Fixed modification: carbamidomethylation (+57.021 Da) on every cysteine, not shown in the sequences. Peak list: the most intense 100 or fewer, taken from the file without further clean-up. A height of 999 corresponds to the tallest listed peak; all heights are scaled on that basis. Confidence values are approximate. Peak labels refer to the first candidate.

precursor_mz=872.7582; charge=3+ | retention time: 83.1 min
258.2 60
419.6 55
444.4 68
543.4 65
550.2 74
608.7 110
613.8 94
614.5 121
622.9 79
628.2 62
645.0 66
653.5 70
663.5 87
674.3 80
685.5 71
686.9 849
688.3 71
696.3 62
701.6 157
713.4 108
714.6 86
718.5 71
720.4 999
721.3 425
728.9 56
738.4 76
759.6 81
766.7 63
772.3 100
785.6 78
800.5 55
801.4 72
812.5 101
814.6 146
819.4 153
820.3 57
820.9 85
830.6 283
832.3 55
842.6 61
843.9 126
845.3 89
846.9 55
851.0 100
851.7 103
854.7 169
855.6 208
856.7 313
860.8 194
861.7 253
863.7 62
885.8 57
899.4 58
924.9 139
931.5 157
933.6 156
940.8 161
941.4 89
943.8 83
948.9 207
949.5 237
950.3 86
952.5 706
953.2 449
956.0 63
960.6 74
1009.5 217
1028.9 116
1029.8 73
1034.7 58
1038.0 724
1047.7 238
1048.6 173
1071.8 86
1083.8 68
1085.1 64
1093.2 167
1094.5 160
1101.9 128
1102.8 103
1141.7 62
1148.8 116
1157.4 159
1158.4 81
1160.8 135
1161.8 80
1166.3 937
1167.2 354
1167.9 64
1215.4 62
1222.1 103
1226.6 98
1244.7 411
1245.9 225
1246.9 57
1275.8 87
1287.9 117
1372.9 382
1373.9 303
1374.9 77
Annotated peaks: y4 (550.2), y5 +L (663.5), y6 +G (720.4), y7 +V (819.4), y8 +N (933.6), y9 +N (1047.7), y10 +I (1160.8), y11 +D (1275.8), y12 +P (1372.9), y12^2+ (686.9), y14^2+ +KV (800.5), y15^2+ +S (843.9), y17^2+ +GC (952.5), y18^2+ +I (1009.5), y19^2+ +G (1038.0), y20^2+ +Q (1101.9), y21^2+ +E (1166.3), b4 (543.4), b6 +GI (713.4), b11 (1244.7), b11^2+ (622.9), b14^2+ +PDI (785.6), b15^2+ +N (842.6), y21-H2O^2+ (1157.4), y6 isotope (721.3), y7 isotope (820.3), y9 isotope (1048.6), y10 isotope (1161.8), b11 isotope (1245.9), y12 isotope (1373.9)
Possible sequences:
#1 WVEQGIGCSKVPDINNVGLMEDR (99%)
Chemical formula: C111H178N32O37S2; Theoretical neutral mass: 2615.2472 Da; Precursor mass error: +2.1 ppm; Cleavages seen: 16 of 22; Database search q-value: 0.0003; Taxon: Thermaerobacillus caldiproteolyticus; Observed mass: 2615.253 Da; Order not fixed by the main ion series: W1-V2, G7-C8, K10-V11, M20-R23

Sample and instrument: Sample origin: Thermaerobacillus caldiproteolyticus. Sample conditions: strain: 1A02591; material: culture supernatant (secretome); medium: casein medium (0.3% casein, 0.2% yeast extract, artificial seawater, pH 7.5); time: 12 h growth at 55°C; extract: TCA/acetone precipitated proteins, trypsin digest; genome: JAEILW000000000. The proteins underwent trypsin digestion. Fragmentation by CID; spectra measured on LTQ Orbitrap Elite. Fragment masses are of low resolution, good to about 0.5 m/z.